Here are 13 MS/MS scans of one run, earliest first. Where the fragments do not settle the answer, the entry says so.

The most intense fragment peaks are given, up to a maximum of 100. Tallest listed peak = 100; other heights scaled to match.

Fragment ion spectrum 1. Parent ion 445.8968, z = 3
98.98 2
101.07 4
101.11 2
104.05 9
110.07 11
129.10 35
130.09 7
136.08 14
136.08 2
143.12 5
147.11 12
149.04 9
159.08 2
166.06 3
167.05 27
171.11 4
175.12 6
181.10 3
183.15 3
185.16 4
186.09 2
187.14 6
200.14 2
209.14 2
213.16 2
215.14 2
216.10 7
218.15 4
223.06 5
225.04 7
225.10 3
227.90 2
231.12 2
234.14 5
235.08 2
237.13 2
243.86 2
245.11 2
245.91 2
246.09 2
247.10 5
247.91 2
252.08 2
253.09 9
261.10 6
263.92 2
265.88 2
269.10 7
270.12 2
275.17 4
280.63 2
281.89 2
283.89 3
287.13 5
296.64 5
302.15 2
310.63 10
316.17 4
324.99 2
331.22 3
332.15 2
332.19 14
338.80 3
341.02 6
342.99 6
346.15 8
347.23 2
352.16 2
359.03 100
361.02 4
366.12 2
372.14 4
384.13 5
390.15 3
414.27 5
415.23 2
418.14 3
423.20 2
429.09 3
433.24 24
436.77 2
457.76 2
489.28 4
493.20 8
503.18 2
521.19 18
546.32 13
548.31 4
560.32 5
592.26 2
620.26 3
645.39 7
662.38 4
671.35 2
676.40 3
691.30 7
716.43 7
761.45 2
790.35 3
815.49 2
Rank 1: MHDHVAVITGGAK
Certainty: 0.99
Modifications: none | Formula: C57H94N18O17S | Order taken from the database: M1-H2
Explained peaks: y1 = 147.11; y2 = 218.15; y3 = 275.17; y4 = 332.19; y5 = 433.24; y6 = 546.32; y7 = 645.39; y8 = 716.43; y9 = 815.49; b2 = 269.10; b3 = 384.13; b4 = 521.19; b4^2 = 261.10; b5 = 620.26; b5^2 = 310.63; b6 = 691.30; b6^2 = 346.15; b7 = 790.35; y1-H2O = 129.10; y1-NH3 = 130.09; y2-H2O = 200.14; y5-H2O = 415.23; b3-H2O = 366.12; b4-H2O = 503.18; a4 = 493.20; a5 = 592.26; internal GGA = 186.09; internal TGG = 216.10; internal TGGA = 287.13; internal DHV = 352.16; internal HDH = 390.15; internal DHVA = 423.20; imm. K = 101.11; imm. M = 104.05; imm. H = 110.07

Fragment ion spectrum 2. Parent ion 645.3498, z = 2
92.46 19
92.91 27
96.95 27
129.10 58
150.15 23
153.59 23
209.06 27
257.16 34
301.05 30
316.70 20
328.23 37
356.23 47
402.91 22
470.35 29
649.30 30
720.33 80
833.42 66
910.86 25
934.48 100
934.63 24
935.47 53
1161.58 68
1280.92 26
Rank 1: KGAVTIATNMAGR
Certainty: 0.90
Modifications: none | Formula: C53H96N18O17S | Order taken from the database: G2-A3, T8-R13
Explained peaks: y6 = 649.30; y7 = 720.33; y8 = 833.42; y9 = 934.48; y12 = 1161.58; b3 = 257.16; b4 = 356.23; a4 = 328.23

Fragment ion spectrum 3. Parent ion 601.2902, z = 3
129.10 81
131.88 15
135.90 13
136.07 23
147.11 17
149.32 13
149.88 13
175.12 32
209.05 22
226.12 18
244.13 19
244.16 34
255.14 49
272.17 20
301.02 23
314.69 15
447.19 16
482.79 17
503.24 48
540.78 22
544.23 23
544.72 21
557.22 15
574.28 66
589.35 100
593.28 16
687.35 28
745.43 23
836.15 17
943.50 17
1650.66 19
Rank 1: KGGGEASAHDM[+15.9949]GVPFLGR
Certainty: 0.60
Explained peaks: y1 = 175.12; y5 = 589.35; y7 = 745.43; y9-CH4SO = 943.50; b3-NH3 = 226.12; b10-NH3^2 = 447.19

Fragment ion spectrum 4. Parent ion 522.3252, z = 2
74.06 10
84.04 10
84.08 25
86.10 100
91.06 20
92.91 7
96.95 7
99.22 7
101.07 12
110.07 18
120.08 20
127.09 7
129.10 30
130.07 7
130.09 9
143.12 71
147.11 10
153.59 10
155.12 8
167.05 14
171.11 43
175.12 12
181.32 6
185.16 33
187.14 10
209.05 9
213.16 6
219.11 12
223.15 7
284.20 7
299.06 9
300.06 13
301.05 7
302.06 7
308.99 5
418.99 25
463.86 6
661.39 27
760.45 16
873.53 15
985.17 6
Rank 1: AVLVSNTLVK
Certainty: 0.90
Modifications: none | Formula: C47H86N12O14 | Order taken from the database: A1-V2, S5-V9
Explained peaks: y1 = 147.11; y6 = 661.39; y7 = 760.45; y8 = 873.53; b2 = 171.11; b3 = 284.20; y1-H2O = 129.10; y1-NH3 = 130.09; a2 = 143.12; internal VL-CO = 185.16; internal VL = 213.16; imm. T = 74.06; imm. K-NH3 = 84.08; imm. L/I = 86.10

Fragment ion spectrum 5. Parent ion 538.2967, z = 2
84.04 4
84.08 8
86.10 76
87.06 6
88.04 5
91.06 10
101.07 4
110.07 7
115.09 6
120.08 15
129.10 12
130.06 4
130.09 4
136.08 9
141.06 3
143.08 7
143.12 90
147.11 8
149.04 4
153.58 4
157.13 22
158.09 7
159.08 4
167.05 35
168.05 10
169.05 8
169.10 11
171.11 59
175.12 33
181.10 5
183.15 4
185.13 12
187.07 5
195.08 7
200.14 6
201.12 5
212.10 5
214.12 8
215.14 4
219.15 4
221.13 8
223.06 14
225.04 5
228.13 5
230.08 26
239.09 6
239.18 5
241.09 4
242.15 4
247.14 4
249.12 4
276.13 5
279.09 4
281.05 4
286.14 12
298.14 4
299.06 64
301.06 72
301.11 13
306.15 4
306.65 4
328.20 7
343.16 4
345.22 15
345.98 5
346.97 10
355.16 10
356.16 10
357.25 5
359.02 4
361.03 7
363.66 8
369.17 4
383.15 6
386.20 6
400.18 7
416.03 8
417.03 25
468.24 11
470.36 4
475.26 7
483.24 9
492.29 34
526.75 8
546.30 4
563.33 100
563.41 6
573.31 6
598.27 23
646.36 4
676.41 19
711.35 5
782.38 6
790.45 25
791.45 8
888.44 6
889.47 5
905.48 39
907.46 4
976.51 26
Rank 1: VADNIAFGLR
Certainty: 0.99
Modifications: none | Formula: C48H78N14O14 | Order taken from the database: G8-L9
Explained peaks: y1 = 175.12; y3 = 345.22; y4 = 492.29; y5 = 563.33; y6 = 676.41; y7 = 790.45; y8 = 905.48; y9 = 976.51; b2 = 171.11; b3 = 286.14; b4 = 400.18; y1-NH3 = 158.09; y3-NH3 = 328.20; y4-NH3 = 475.26; y5-NH3 = 546.30; b4-NH3 = 383.15; a2 = 143.12; internal IA-CO = 157.13; internal AD-CO = 159.08; internal IA = 185.13; internal AD = 187.07; internal NI-CO = 200.14; internal NI = 228.13; internal DN = 230.08; internal AFG = 276.13; internal DNI = 343.16; imm. L/I = 86.10; imm. N = 87.06; imm. D = 88.04; imm. F = 120.08

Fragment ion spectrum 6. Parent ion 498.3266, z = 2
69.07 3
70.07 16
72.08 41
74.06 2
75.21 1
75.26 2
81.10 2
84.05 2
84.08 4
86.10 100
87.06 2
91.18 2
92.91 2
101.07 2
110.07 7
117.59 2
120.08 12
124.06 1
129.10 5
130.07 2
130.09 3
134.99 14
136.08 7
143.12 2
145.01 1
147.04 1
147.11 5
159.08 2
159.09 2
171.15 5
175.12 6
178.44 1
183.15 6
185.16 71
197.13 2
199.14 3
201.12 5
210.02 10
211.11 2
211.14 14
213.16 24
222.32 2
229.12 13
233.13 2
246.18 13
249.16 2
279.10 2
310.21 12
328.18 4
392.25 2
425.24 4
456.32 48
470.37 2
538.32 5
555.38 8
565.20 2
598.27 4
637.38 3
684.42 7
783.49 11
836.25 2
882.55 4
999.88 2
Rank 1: IVVEVPLVK
Certainty: 0.99
Modifications: none | Formula: C48H86N10O12 | Order taken from the database: none
Explained peaks: y1 = 147.11; y2 = 246.18; y4 = 456.32; y5 = 555.38; y6 = 684.42; y7 = 783.49; y7^2 = 392.25; y8 = 882.55; b2 = 213.16; b6 = 637.38; y1-H2O = 129.10; y1-NH3 = 130.09; a2 = 185.16; internal VV-CO = 171.15; internal PL-CO = 183.15; internal VP = 197.13; internal VV = 199.14; internal VE-CO = 201.12; internal VE-H2O = 211.11; internal PL = 211.14; internal VE = 229.12; internal VPL = 310.21; internal VVE = 328.18; internal VEVP = 425.24; imm. P = 70.07; imm. V = 72.08; imm. E-H2O = 84.05; imm. K-NH3 = 84.08; imm. L/I = 86.10

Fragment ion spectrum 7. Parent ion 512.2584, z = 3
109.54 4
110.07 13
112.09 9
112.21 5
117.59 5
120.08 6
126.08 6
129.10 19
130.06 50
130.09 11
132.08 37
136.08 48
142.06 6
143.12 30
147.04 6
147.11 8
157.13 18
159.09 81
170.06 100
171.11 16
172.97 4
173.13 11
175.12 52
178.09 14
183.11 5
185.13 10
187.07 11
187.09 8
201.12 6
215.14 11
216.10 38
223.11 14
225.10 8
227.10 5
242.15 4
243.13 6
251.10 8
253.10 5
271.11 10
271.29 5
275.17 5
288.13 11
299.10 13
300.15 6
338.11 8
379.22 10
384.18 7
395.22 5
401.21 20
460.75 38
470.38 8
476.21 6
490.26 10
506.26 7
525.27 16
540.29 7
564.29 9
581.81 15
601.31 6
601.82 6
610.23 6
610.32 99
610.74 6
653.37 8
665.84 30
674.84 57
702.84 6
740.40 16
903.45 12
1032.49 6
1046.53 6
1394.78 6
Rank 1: WEGLEYSLRPER
Certainty: 0.99
Modifications: none | Formula: C69H103N19O21 | Order taken from the database: S7-R9, P10-E11
Explained peaks: y1 = 175.12; y3 = 401.21; y6^2 = 379.22; y7^2 = 460.75; y8^2 = 525.27; y9^2 = 581.81; y10^2 = 610.32; y11^2 = 674.84; y3-NH3 = 384.18; y4-NH3 = 540.29; y5-NH3 = 653.37; y6-NH3 = 740.40; y10-H2O^2 = 601.31; y11-H2O^2 = 665.84; a2 = 288.13; internal GL-CO = 143.12; internal GL = 171.11; internal SL-CO = 173.13; internal SL-H2O = 183.11; internal EG = 187.07; internal SL = 201.12; internal LE-CO = 215.14; internal YS-CO = 223.11; internal PE = 227.10; internal LE = 243.13; internal YS = 251.10; internal EGL = 300.15; imm. R-NH3 = 112.09; imm. Y = 136.08; imm. W = 159.09

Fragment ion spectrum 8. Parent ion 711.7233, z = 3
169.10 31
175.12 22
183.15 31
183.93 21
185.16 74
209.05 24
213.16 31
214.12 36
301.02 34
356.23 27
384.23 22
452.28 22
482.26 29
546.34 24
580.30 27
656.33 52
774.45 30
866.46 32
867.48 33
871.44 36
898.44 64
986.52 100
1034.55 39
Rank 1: ALDRAEPLPALPDLDSGKVR
Certainty: 0.90
Modifications: none | Formula: C93H157N27O30 | Order taken from the database: A1-E6, P7-L8, P12-D13, L14-D15, S16-V19
Explained peaks: y1 = 175.12; y5 = 546.34; y7 = 774.45; y9 = 986.52; b6 = 656.33; b8 = 866.46; b9^2 = 482.26; b10 = 1034.55

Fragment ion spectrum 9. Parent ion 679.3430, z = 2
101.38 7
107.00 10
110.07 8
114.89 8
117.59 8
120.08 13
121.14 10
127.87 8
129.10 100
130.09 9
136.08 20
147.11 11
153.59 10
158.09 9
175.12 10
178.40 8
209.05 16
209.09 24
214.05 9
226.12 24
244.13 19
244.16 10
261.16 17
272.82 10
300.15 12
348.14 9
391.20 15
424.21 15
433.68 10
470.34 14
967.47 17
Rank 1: DKFMGLELYNK
Certainty: 0.99
Modifications: none | Formula: C62H96N14O18S | Order taken from the database: D1-K2, M4-L8
Explained peaks: y1 = 147.11; y2 = 261.16; y3 = 424.21; b2 = 244.13; b3 = 391.20; y1-H2O = 129.10; y1-NH3 = 130.09; b2-H2O = 226.12; internal GLE = 300.15; imm. F = 120.08; imm. Y = 136.08

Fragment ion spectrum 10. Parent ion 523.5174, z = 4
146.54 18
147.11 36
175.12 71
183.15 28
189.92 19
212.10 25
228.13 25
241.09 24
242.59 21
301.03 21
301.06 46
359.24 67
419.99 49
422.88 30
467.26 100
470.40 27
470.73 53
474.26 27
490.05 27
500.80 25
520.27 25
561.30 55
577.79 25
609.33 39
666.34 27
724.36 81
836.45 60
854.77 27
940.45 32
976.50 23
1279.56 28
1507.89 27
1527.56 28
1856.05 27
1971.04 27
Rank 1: KMIDHLSDVNLTYSDLAR
Certainty: 0.90
Modifications: none | Formula: C90H147N25O30S | Order taken from the database: K1-D8, N10-L11, L16-A17
Explained peaks: y1 = 175.12; y3 = 359.24; y4 = 474.26; y5 = 561.30; y6 = 724.36; b8 = 940.45; b8^2 = 470.73; b9^2 = 520.27; b11^3 = 422.88

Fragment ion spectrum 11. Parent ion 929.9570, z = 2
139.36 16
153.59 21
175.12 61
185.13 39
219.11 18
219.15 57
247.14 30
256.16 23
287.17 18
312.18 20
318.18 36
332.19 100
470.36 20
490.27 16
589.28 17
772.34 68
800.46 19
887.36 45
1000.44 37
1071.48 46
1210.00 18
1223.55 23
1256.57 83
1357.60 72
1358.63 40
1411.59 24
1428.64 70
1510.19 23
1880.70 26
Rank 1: LAFVATGQALDEEMAHR
Certainty: 0.99
Modifications: none | Formula: C80H127N23O26S | Order taken from the database: L1-A2, G7-Q8, E12-A15
Explained peaks: y1 = 175.12; y2 = 312.18; y6 = 772.34; y7 = 887.36; y8 = 1000.44; y9 = 1071.48; y11 = 1256.57; y12 = 1357.60; y13 = 1428.64; b2 = 185.13; b3 = 332.19; internal AF = 219.11; internal FV-CO = 219.15; internal FV = 247.14; internal AFV = 318.18

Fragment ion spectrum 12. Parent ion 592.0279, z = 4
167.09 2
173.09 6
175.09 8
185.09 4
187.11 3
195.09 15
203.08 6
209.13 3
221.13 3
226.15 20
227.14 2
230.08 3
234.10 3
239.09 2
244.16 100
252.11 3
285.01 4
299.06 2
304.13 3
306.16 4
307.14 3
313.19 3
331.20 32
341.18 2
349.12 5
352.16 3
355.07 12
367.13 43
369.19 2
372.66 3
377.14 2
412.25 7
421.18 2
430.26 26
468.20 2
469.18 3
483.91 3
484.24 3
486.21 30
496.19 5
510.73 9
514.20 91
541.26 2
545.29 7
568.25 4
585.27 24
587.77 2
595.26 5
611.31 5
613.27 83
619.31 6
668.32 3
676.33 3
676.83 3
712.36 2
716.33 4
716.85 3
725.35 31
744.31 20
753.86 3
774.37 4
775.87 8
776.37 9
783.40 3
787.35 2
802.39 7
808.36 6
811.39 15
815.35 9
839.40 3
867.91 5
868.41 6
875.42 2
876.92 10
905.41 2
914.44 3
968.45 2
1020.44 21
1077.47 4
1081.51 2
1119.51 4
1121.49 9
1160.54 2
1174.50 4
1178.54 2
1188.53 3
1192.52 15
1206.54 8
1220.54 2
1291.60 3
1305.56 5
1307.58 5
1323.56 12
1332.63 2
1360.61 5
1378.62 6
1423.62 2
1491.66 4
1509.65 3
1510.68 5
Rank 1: HGGDFVMATPDRIEYMDVSPK
Certainty: 0.99
Modifications: none | Formula: C103H157N27O33S2 | Order taken from the database: H1-G2, I13-E14, P20-K21
Explained peaks: y2 = 244.16; y3 = 331.20; y4 = 430.26; y5 = 545.29; y6 = 676.33; y7 = 839.40; y9 = 1081.51; y9^2 = 541.26; y10^2 = 619.31; y11^2 = 676.83; y12^2 = 725.35; y12^3 = 483.91; y13^2 = 775.87; y14^2 = 811.39; y15^2 = 876.92; b2 = 195.09; b3 = 252.11; b4 = 367.13; b5 = 514.20; b6 = 613.27; b6^2 = 307.14; b7 = 744.31; b7^2 = 372.66; b8 = 815.35; y2-H2O = 226.15; y2-NH3 = 227.14; y3-H2O = 313.19; y4-H2O = 412.25; y11-NH3^2 = 668.32; y14-H2O^2 = 802.39; y15-H2O^2 = 867.91; b3-H2O = 234.10; b5-H2O = 496.19; b6-H2O = 595.26; a2 = 167.09; a5 = 486.21; a6 = 585.27; a8 = 787.35; prec-NH3^4 = 587.77; internal AT = 173.09; internal MA-CO = 175.09; internal SP = 185.09; internal VS = 187.11; internal MA = 203.08; internal GGD = 230.08; internal MAT = 304.13; internal PDR = 369.19; internal GGDF = 377.14; internal PDRIE = 611.31; internal PDRIEY = 774.37; y12^3+i = 484.24; y13^2+i = 776.37; y15-H2O^2+i = 868.41

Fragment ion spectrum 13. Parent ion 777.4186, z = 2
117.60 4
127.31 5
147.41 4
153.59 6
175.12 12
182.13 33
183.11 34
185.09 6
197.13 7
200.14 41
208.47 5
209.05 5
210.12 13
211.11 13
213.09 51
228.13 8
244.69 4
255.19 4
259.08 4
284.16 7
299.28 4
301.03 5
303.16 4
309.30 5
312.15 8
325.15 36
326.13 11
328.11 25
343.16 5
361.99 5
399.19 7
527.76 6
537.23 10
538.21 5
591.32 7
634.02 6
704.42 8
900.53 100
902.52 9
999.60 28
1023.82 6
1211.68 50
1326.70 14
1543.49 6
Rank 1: QVDPDVPVIMLTAR
Certainty: 0.99
Modifications: none | Formula: C68H116N18O21S | Order taken from the database: Q1-V2, P4-D5, P7-V8, M10-A13
Explained peaks: y1 = 175.12; y5 = 591.32; y6 = 704.42; y8 = 900.53; y9 = 999.60; y11 = 1211.68; y12 = 1326.70; b2 = 228.13; b3 = 343.16; b2-H2O = 210.12; b2-NH3 = 211.11; b3-H2O = 325.15; b3-NH3 = 326.13; b5-H2O = 537.23; b5-NH3 = 538.21; a2 = 200.14; internal DP-CO = 185.09; internal VP = 197.13; internal DP = 213.09; internal VDP = 312.15; internal DPD = 328.11

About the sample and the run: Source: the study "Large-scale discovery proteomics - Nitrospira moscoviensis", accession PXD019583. Taxonomy: Nitrospira moscoviensis. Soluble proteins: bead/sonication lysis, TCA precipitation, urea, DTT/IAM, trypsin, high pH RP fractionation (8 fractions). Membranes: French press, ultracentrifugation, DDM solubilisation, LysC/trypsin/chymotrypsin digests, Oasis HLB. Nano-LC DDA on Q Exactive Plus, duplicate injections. Conditions of this sample: run type: fraction series; strain: M-1; genome: NZ_CP011801.1; material: cells; medium: NOB mineral salts medium with nitrite; setting: membrane bioreactor, steady state; extract: soluble protein fraction, high pH reversed-phase fractionated; fraction: high pH fraction 5. The proteins underwent trypsin digestion.